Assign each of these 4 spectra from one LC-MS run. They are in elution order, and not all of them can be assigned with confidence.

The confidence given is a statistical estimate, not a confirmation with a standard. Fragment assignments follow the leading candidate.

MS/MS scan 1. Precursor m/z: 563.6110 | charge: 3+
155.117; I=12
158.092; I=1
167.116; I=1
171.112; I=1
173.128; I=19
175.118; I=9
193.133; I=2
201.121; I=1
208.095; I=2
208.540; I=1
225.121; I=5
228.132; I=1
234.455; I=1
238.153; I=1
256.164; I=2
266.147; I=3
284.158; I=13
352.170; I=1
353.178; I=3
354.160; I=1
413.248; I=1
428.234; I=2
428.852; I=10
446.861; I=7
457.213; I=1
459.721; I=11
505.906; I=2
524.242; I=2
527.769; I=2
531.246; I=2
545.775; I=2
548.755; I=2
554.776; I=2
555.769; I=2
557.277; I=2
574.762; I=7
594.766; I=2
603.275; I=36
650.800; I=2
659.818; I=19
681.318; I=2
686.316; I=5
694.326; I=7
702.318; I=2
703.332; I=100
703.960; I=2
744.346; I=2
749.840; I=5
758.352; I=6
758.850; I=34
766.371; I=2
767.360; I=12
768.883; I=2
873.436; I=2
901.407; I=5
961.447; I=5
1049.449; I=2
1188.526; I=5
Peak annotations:
  703.332 y12^2
  603.275 y10^2
  758.850 y13-NH3^2
  173.128 int(SI-CO)
  659.818 y11^2
  284.158 b2
  767.360 y13^2
  459.721 y7^2
  175.118 y1
  694.326 y12-H2O^2
  574.762 y9^2
  758.352 y13-H2O^2
  686.316 y5-NH3
  901.407 y7-NH3
  1188.526 y10-NH3
  266.147 b2-H2O
  353.178 b3-H2O
  524.242 y8^2
  256.164 a2
  594.766 y10-NH3^2
  428.234 y3-NH3
  557.277 y4-NH3
  650.800 y11-H2O^2
  354.160 b3-NH3
  171.112 int(IG)
  201.121 int(SI)
  352.170 y5^2
  158.092 y1-NH3
Rank 1: [Acetyl]-LQSIGTENTEENRR
Assignment confidence: 0.99
Modifications: acetylation on the N-terminus
Precursor error: -0.8 ppm

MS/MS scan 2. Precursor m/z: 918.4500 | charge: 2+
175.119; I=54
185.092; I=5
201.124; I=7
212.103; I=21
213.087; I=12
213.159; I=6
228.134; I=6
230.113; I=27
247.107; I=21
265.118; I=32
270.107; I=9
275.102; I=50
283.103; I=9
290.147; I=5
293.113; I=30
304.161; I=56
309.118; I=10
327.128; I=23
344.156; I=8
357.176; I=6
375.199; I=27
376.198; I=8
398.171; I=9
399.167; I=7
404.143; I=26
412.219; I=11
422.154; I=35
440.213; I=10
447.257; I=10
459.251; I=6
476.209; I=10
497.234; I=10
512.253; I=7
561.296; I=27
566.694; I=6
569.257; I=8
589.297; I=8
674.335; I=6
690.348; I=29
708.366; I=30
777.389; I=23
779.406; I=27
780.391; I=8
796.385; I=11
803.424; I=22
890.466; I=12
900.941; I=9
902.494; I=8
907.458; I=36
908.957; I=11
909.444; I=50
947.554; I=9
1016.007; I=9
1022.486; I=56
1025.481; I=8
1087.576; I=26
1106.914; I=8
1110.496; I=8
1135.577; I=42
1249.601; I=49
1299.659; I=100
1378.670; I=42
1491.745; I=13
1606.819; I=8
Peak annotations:
  1022.486 y9
  304.161 y2
  175.119 y1
  909.444 precursor-NH3^2
  1249.601 y11
  1135.577 y10
  1378.670 y12
  907.458 y8
  708.366 y6
  690.348 y6-H2O
  561.296 y5
  375.199 y3
  230.113 b2
  779.406 y7
  327.128 b3-NH3
  212.103 b2-H2O
  1491.745 y13
  213.087 b2-NH3
  908.957 precursor-H2O^2
  796.385 b7-NH3
  440.213 b4-NH3
  344.156 b3
  569.257 b5-NH3
  1110.496 b10-NH3
  357.176 int(NLE)
  228.134 int(NL)
Rank 1: QTNLENLDQAFSVAER isolated at M+1
Assignment confidence: 0.90
Modifications: none

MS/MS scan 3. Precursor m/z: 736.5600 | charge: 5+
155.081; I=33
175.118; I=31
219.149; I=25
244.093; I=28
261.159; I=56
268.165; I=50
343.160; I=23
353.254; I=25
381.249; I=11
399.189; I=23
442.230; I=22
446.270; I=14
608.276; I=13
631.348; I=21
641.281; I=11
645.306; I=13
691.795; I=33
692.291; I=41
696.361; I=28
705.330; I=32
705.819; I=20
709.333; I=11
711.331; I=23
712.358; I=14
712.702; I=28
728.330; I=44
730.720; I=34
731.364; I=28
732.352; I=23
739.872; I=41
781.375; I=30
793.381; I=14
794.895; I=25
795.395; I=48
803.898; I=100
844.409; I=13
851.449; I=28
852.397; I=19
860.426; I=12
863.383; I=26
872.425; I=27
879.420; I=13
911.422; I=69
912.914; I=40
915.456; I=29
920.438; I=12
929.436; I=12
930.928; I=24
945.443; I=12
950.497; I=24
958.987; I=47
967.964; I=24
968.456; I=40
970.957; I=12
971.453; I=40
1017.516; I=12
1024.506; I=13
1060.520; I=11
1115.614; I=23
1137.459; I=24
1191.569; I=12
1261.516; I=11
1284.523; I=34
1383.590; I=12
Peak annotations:
  803.898 y14^2
  795.395 y14-NH3^2
  958.987 y17-H2O^2
  739.872 y13^2
  971.453 b16-NH3^2
  175.118 y1
  851.449 y15-H2O^2
  731.364 y13-NH3^2
  696.361 y12^2
  872.425 b14^2
  794.895 y14-H2O^2
  343.160 int(QDV)
  631.348 y6
  446.270 y4
  712.358 y19^3
  860.426 y15^2
  929.436 b15^2
  970.957 b16-H2O^2
  920.438 b15-H2O^2
  1060.520 y27^3
Rank 1: EKLQEEMLQREEAENTLQSFRQDVDNASLAR isolated at M+1
Assignment confidence: 0.55
Next best: EKLQEEMLQREEAEN[Deamidated]TLQSFRQDVDNASLAR (prob. 0.20); EKLQ[Deamidated]EEMLQREEAENTLQSFRQDVDNASLAR (prob. 0.10); EKLQEEMLQ[Deamidated]REEAENTLQSFRQDVDNASLAR (prob. 0.10)

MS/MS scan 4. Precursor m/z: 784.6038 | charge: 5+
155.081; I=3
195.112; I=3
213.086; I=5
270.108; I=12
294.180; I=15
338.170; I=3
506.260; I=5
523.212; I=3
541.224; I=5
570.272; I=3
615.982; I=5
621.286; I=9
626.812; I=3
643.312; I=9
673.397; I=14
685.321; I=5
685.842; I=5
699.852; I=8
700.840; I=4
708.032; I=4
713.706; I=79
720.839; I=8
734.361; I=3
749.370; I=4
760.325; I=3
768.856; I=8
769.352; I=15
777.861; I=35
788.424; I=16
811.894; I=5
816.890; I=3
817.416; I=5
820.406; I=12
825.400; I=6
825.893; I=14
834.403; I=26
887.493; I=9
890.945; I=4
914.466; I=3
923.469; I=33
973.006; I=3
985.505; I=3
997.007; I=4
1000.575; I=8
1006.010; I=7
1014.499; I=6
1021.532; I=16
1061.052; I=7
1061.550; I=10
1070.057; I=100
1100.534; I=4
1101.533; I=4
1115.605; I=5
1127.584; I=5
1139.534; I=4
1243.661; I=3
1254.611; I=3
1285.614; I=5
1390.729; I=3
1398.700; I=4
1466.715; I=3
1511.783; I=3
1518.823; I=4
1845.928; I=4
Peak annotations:
  1070.057 y19^2
  713.706 y19^3
  777.861 b15^2
  923.469 y16^2
  834.403 b16^2
  1021.532 y18^2
  788.424 y7
  294.180 int(PPV)
  769.352 b15-NH3^2
  825.893 b16-NH3^2
  673.397 y6
  270.108 b3
  1061.550 y19-NH3^2
  621.286 int(PPVPDD)
  887.493 y8
  1000.575 y9
  768.856 b15-H2O^2
  720.839 b14^2
  1061.052 y19-H2O^2
  825.400 b16-H2O^2
  615.982 y16^3
  1115.605 y10
  685.321 b13^2
  506.260 int(PPVPD)
  541.224 b6
  213.086 int(PD)
  1518.823 y13
  1845.928 y16
  890.945 b17^2
  1390.729 y12
  1254.611 b12
  914.466 y16-H2O^2
  195.112 int(PP)
  155.081 b2
  973.006 y17^2
  1243.661 y11
  523.212 b6-H2O
Rank 1: GPDPSSPAFRIEDANLIPPVPDDKFQDLVDAVRAEK
Assignment confidence: 0.99
Modifications: none
Precursor error: +0.7 ppm

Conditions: The sample was taken from Homo sapiens. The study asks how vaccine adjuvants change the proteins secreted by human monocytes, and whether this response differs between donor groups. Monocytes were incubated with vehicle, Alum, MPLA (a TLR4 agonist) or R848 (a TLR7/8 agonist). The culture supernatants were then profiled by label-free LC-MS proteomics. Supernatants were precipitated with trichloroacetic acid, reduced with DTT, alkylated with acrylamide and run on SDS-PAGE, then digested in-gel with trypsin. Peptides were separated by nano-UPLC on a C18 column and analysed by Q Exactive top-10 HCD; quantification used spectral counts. Conditions of this sample: material: monocyte culture supernatant (secretome); method: SDS-PAGE in-gel digest, nanoLC-MS/MS Q Exactive HCD, label-free. Enzyme: trypsin. Ions fragmented via HCD.